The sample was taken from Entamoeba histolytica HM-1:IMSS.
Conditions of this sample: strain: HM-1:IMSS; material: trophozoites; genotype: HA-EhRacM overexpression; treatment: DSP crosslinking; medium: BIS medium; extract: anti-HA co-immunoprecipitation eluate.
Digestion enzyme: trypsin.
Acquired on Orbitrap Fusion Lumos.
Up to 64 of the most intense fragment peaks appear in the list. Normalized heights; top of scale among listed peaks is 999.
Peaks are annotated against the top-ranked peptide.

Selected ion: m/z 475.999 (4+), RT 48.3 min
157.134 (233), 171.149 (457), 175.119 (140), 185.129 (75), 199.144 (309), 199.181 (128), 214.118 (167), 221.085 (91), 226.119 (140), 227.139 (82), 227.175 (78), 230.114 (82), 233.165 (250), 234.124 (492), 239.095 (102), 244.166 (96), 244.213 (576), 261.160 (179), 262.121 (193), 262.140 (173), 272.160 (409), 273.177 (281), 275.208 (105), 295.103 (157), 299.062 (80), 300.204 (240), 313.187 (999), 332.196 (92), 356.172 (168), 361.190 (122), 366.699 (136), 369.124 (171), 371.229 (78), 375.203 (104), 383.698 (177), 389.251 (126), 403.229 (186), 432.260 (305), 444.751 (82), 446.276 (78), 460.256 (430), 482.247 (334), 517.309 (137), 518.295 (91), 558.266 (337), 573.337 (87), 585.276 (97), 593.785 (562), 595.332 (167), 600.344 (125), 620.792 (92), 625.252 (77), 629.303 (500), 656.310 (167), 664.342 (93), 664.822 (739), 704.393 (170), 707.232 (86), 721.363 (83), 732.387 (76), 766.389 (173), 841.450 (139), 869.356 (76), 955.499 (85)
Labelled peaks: 275.21 -> y_2 +KK, 389.25 -> y_3 +N, 518.30 -> y_4 +E, 704.39 -> y_6 +SV, 841.45 -> y_7 +H, 955.50 -> y_8 +N, 558.27 -> y_9^2 +C[Carbamidomethyl], 593.79 -> y_10^2 +A, 629.30 -> y_11^2 +A, 664.82 -> y_12^2 +A, 721.36 -> y_13^2 +I, 199.14 -> b_2 +VV, 313.19 -> b_3 +N, 460.26 -> b_4 +F, 573.34 -> b_5 +I, 585.28 -> y_10-NH3^2, 620.79 -> y_11-NH3^2, 656.31 -> y_12-NH3^2, 171.15 -> a_2, 432.26 -> a_4, 157.13 -> int IA-CO, 185.13 -> int IA, 214.12 -> int VN, 233.17 -> int FI-CO, 234.12 -> int NF-CO, 261.16 -> int FI, 262.12 -> int NF, 332.20 -> int FIA, 361.19 -> int VNF, 375.20 -> int NFI
Call: VVNFIAAAC[Carbamidomethyl]NHSVENKK
Match probability: 99%
Calculated mass: 1899.9625 Da
Explained intensity: 60%
Cleavages seen: 13 of 16
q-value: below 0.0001
Taxon: Entamoeba histolytica
Precursor neutral mass: 1899.967 Da
Order not shown by the fragments: S12-V13